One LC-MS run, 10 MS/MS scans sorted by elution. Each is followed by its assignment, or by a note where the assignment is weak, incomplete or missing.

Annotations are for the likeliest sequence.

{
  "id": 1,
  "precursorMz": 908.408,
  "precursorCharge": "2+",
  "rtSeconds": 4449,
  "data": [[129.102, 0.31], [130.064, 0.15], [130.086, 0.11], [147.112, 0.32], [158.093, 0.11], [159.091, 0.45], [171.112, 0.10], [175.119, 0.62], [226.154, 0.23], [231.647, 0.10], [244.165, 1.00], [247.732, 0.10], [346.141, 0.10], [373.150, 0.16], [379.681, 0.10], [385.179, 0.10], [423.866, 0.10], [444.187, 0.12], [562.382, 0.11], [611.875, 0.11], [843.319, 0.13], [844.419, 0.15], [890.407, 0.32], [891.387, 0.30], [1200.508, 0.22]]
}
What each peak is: no assignments
Assignment: not identified

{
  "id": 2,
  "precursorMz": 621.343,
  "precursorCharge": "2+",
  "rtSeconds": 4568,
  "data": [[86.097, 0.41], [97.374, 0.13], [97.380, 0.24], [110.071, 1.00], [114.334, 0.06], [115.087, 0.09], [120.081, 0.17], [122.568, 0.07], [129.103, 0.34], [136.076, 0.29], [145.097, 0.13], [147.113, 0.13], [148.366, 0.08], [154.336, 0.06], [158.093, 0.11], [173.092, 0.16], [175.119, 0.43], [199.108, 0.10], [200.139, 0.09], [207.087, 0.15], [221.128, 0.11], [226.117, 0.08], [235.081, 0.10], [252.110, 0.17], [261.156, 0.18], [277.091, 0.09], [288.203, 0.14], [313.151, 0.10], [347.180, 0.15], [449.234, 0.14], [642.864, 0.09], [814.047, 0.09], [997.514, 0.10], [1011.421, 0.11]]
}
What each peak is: no assignments
Assignment: unassigned

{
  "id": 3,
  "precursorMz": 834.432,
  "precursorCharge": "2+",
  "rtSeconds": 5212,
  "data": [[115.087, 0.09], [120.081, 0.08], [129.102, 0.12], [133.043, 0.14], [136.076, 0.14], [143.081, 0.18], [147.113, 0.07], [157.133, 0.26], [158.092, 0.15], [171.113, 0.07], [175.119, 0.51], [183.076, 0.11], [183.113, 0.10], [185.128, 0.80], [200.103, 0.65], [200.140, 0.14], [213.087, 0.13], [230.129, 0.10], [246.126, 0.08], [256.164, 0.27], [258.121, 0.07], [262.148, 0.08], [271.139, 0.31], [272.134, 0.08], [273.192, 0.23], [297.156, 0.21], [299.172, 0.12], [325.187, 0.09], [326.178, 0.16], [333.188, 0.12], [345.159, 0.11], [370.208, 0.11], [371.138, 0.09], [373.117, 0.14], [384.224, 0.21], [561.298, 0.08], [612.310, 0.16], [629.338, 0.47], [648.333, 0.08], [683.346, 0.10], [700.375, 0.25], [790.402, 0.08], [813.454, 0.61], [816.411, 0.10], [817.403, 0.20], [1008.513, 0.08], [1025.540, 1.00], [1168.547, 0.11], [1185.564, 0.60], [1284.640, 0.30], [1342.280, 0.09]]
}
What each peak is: y1 +R 175.119, y2 +S 262.148, y3 +A 333.188, y6 +PAQ 629.338, y7 +A 700.375, y8 +L 813.454, y10 +PD 1025.540, y11 +C(cam) 1185.564, y12 +V 1284.640, b2 +LA 185.128, b3 +A 256.164, b4 +Q 384.224, y1-NH3 158.092, y6-NH3 612.310, y7-NH3 683.346, y10-NH3 1008.513, y11-NH3 1168.547, a2 157.133, internal AA-CO 115.087, internal AA 143.081, internal AQ 200.103, internal PD 213.087, internal AAQ 271.139, internal PAQ 297.156, internal AQV 299.172, internal AAQV 370.208, internal C(cam)PD 373.117, C(cam) immonium 133.043
Assignment: LAAQVC(cam)PDLAPAQASR
Match probability: 99%
Modified residues: carbamidomethylation on C6
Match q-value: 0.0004
Protein's organism: Chlamydomonas reinhardtii

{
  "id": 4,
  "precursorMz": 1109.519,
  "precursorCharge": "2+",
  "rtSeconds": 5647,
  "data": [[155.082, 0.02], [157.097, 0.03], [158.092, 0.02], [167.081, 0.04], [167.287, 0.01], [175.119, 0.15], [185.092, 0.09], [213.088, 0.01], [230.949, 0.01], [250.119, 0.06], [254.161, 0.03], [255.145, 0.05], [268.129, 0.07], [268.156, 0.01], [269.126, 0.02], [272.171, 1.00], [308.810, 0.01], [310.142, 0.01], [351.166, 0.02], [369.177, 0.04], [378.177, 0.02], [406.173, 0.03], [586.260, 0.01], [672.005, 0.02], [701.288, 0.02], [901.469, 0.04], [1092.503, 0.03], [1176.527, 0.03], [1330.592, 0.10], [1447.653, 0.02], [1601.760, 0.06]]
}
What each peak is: y1 +R 175.119, y2 +P 272.171, y9 901.469, y14 1447.653, y16 +PG 1601.760, y1-NH3 158.092, y2-H2O 254.161, y2-NH3 255.145, b2-H2O 213.088, b3-H2O 310.142, internal PG 155.082, internal PS-CO 157.097, internal PS-H2O 167.081, internal PS 185.092, internal PGN 269.126, internal PGPGNY 586.260
Assignment: ETPSTTPGPGNYDAGLSSVDPR
Match probability: 60%
Not ruled out: none of these [40%]

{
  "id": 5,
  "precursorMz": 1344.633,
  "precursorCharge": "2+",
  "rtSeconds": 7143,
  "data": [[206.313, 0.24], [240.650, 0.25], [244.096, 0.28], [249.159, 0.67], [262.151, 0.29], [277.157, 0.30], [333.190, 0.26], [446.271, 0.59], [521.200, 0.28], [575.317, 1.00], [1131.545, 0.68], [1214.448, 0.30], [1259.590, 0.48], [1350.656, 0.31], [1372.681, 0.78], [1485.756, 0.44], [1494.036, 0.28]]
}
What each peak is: y2 +SR 262.151, y3 +A 333.190, y4 +L 446.271, y5 +E 575.317, y10 1131.545, y11 +Q 1259.590, y12 +L 1372.681, y13 +L 1485.756, b2 +YI 277.157, a2 249.159, internal DQYN 521.200
Assignment: YIEDQYNNYLLQNQQADELASR
Match probability: 90%
Modified residues: none
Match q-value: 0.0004
Protein's organism: Chlamydomonas reinhardtii

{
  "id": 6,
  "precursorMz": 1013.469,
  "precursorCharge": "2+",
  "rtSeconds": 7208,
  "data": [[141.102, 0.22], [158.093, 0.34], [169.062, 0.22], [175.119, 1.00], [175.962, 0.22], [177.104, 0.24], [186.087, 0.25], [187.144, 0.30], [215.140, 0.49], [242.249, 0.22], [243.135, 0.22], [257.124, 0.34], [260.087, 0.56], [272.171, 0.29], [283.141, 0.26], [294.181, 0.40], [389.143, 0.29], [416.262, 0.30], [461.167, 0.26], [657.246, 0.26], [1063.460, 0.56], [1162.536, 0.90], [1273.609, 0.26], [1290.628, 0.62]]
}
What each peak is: y1 +R 175.119, y4 +AAV 416.262, y9 1063.460, y10 +V 1162.536, y11 +K 1290.628, b3 +DGS 260.087, y1-NH3 158.093, y11-NH3 1273.609, b4-H2O 389.143, internal MEEA 461.167
Assignment: DGSFTDIKVEEMEEAAVR
Match probability: 90%
Modified residues: none
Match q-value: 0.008
Protein's organism: Chlamydomonas reinhardtii

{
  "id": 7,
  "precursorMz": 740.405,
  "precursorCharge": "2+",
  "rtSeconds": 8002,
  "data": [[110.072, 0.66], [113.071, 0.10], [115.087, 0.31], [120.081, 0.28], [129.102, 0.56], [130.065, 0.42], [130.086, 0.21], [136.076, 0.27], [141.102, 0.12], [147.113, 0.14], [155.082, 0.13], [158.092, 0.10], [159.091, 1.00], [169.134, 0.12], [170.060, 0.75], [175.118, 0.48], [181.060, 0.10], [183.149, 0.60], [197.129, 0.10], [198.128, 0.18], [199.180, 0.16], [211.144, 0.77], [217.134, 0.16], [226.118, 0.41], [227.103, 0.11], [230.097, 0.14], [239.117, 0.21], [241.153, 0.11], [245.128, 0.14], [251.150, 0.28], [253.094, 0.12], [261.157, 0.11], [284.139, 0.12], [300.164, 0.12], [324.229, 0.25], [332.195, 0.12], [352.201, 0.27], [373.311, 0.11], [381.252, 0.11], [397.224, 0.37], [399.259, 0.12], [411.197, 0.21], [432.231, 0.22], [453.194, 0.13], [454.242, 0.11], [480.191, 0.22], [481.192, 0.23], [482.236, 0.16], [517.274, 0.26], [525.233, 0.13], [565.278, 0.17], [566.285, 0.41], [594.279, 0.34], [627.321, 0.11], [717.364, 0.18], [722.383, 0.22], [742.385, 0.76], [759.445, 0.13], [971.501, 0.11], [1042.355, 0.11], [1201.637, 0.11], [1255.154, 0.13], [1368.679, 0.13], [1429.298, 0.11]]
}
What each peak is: y1 +K 147.113, y2 +N 261.157, y3 +A 332.195, y5 +GQ 517.274, y7 +PQ 742.385, b2 +WP 284.139, b3 +L 397.224, y1-H2O 129.102, y1-NH3 130.086, b11-H2O 1201.637, internal PLL 324.229, internal PQGQ 411.197, internal PQGQA 482.236, W immonium 159.091
Assignment: WPLLIDPQGQANK
Match probability: 95%
Modified residues: none
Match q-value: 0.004
Protein's organism: Chlamydomonas reinhardtii

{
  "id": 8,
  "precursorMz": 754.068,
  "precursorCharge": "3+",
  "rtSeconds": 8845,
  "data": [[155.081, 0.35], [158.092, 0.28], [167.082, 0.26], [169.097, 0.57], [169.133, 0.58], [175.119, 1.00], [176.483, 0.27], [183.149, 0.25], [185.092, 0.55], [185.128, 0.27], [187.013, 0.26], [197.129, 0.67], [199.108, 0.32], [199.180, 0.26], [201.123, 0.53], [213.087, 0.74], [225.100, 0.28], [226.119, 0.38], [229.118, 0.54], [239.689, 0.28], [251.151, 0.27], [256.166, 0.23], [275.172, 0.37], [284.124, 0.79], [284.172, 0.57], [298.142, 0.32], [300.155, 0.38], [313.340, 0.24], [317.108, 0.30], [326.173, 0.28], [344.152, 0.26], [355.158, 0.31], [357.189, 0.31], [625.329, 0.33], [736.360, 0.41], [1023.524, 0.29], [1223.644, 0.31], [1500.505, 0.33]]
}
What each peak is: y1 +R 175.119, y10 1023.524, y12 +VT 1223.644, b2 +DP 213.087, b3 +A 284.124, y1-NH3 158.092, y6-NH3^2+ 298.142, a2 185.092, internal ALD 300.155
Assignment: DPALDLDLALVTPEKGPEGPGR
Match probability: 90%
Modified residues: none
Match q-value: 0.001
Protein's organism: Chlamydomonas reinhardtii

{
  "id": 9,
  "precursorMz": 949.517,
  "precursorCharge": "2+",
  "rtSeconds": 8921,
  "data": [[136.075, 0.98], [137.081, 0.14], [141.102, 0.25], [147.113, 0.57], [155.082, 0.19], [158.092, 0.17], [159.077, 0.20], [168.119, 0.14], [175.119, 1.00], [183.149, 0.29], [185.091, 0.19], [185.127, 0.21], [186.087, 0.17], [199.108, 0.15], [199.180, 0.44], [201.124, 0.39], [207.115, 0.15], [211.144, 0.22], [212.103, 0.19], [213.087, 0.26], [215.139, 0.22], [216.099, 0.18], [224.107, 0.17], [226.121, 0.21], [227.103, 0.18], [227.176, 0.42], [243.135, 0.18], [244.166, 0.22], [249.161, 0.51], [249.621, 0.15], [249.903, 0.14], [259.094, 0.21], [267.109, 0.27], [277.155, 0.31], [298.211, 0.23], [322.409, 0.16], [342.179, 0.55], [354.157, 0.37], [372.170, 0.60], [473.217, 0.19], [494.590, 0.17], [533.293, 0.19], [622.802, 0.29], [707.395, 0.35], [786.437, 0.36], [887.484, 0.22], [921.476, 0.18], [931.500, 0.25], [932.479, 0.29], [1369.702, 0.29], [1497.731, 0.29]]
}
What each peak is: no assignments
Assignment: unidentified

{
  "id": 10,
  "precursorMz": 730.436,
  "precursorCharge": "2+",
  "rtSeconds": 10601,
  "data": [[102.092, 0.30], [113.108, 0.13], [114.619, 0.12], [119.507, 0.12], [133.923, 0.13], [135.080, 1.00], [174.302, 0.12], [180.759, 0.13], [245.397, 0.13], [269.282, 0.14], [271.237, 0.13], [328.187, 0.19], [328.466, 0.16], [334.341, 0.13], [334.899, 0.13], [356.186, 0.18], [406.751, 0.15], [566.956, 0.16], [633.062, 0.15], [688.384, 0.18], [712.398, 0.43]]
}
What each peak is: b6 688.384
Assignment: KLFMPARVAITGR
Match probability: 55%
Not ruled out: none of these [45%]

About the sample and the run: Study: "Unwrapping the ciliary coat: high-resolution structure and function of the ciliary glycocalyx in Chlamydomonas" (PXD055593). The origin of the sample is Chlamydomonas reinhardtii. The protein sample was treated with trypsin for digestion. The mass spectrometer used was Q Exactive HF, with HCD as the fragmentation method.